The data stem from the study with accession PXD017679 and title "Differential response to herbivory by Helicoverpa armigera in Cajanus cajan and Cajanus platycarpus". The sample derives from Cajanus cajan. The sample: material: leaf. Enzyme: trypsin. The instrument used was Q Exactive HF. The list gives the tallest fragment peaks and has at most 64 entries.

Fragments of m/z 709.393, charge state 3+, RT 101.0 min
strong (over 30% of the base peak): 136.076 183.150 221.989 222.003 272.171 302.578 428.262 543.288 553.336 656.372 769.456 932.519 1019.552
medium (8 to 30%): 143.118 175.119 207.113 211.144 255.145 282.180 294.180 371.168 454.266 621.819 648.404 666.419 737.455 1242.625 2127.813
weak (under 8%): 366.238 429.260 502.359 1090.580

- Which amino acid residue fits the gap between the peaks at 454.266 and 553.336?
  Observed difference: 99.070. Matching residue: valine (V). Residue mass: 99.068.

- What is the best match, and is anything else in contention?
  PLTAAVLAAGGNASYILDGVPR
Confidence in the match: high

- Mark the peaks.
  175.12  y(1)
272.17  y(2)
428.26  y(4)
543.29  y(5)
656.37  y(6)
769.46  y(7)
932.52  y(8)
1019.55  y(9)
1090.58  y(10)
211.14  b(2)
454.27  b(5)
553.34  b(6)
666.42  b(7)
737.46  b(8)
255.15  y(2)-NH3
294.18  b(3)-H2O
648.40  b(7)-H2O
183.15  a(2)
136.08  imm(Y)

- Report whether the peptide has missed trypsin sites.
  No missed cleavages.

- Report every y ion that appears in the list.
  y1, y2, y4, y5, y6, y7, y8, y9 and y10.

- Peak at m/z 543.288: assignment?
  The peak at m/z 543.288 is y(5): the last 5 residues (DGVPR), charge 1+.